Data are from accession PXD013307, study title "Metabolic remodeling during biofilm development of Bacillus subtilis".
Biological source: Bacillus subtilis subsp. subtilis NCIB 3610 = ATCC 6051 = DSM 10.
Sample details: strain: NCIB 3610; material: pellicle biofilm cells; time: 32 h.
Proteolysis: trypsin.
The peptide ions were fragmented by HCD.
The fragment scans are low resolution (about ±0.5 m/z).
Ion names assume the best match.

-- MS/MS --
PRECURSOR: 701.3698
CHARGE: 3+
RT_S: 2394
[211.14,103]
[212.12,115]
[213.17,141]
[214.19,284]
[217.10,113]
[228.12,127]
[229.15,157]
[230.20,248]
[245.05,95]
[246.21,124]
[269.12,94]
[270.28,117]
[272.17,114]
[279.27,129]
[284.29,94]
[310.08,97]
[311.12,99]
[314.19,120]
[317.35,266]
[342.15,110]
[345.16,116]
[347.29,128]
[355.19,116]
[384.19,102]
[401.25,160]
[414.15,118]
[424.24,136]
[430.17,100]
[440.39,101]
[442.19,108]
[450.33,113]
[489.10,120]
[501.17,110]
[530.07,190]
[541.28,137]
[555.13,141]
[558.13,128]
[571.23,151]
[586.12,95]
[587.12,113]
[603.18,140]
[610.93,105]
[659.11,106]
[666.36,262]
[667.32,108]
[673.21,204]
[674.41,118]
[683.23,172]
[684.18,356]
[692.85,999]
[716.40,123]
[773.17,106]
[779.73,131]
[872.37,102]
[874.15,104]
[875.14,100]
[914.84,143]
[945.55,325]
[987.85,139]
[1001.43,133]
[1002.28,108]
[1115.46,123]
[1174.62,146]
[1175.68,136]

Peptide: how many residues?
Its length is 19 residues.

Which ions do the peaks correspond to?
y2 (246.21), y3 (317.35), y4 (430.17), y11+++ (401.25), y12++ (666.36), b2 (214.19), b9 (1001.43), b9 isotope (1002.28)

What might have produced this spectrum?
NVNDTQVMVSDDRVVIAVK
Match probability: 99%

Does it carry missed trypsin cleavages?
1, after R13.

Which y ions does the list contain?
y2, y3, y4, y11 and y12.

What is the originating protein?
Sporulation cortex protein CoxA (coxA, P94446), residues 136 to 154.